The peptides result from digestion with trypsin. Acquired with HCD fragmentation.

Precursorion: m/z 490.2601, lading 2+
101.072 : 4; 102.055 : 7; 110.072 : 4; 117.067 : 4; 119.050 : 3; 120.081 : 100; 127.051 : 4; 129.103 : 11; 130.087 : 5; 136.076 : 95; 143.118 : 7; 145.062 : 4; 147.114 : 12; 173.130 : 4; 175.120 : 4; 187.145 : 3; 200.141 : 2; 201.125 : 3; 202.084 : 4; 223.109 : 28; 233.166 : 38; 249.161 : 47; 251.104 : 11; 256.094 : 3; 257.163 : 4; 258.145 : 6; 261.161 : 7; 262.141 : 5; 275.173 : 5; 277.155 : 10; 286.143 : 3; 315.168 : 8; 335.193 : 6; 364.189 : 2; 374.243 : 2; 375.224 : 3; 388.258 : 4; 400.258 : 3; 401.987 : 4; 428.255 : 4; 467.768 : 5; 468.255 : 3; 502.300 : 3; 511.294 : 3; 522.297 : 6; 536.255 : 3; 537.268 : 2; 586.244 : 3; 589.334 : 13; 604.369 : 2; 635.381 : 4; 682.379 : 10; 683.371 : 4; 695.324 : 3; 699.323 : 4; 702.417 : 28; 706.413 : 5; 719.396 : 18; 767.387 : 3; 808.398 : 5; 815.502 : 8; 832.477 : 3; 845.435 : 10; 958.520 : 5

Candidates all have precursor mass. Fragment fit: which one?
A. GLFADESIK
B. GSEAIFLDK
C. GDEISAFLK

Option: B; peptide: GSEAIFLDK.

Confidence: 99%
Peak identities: 102.055 is imm. E | 117.067 is a2 | 120.081 is imm. F | 127.051 is b2-H2O | 129.103 is y1-H2O | 130.087 is y1-NH3 | 145.062 is b2 | 147.114 is y1 | 256.094 is b3-H2O | 262.141 is y2 | 375.224 is y3 | 522.297 is y4 | 635.381 is y5 | 706.413 is y6